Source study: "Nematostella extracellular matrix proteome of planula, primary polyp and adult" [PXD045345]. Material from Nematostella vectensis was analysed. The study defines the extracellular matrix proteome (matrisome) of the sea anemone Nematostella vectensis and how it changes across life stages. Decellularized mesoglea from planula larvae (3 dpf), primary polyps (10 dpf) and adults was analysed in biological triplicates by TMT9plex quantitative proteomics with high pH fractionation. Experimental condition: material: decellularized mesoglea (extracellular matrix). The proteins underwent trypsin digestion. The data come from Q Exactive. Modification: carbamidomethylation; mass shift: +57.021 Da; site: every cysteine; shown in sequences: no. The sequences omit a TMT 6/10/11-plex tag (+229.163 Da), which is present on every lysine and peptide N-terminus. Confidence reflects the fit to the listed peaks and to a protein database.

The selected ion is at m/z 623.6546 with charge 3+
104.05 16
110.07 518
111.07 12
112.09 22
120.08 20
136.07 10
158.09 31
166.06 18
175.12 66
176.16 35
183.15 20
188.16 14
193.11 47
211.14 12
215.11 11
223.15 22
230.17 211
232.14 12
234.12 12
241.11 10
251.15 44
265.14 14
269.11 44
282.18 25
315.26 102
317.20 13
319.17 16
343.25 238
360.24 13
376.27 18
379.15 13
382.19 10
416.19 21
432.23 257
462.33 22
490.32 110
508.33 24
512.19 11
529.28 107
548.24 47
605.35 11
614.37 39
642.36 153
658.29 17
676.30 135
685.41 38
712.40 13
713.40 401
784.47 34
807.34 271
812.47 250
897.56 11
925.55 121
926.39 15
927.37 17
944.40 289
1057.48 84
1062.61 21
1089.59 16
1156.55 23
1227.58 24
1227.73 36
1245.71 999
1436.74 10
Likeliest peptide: SDPIAVLHMQDNSGR
Certainty: 0.99
Competing matches: none found
Chemical formula: C75[13C]4H130N23[15N]O26S | Calculated monoisotopic mass: 1867.9413 Da | Share of listed intensity explained: 66% | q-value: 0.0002 | From protein: Copine-3 (NEMVEDRAFT_v1g168144, A7S9X6) | Location: 26-40 | Species: Nematostella vectensis | Stretches of unproven order: none
Marked peaks:
104.05: imm M
110.07: imm H
112.09: imm R-NH3
158.09: y1-NH3
175.12: y1
183.15: internal-PI-CO
211.14: internal-PI
215.11: y2-NH3
223.15: internal-LH-CO
230.17: cleaved tag
232.14: y2
241.11: internal-HM-CO
251.15: internal-LH
269.11: internal-HM
282.18: internal-PIA
317.20: b1
319.17: y3
382.19: internal-LHM
416.19: y4-NH3
432.23: b2
512.19: internal-HMQD
529.28: b3
548.24: y5
614.37: a4
642.36: b4
658.29: y6-H2O
676.30: y6
685.41: a5
713.40: b5
784.47: a6
807.34: y7
812.47: b6
897.56: a7
925.55: b7
926.39: y8-H2O
927.37: y8-NH3
944.40: y8
1057.48: y9
1062.61: b8
1156.55: y10
1227.58: y11
1436.74: b11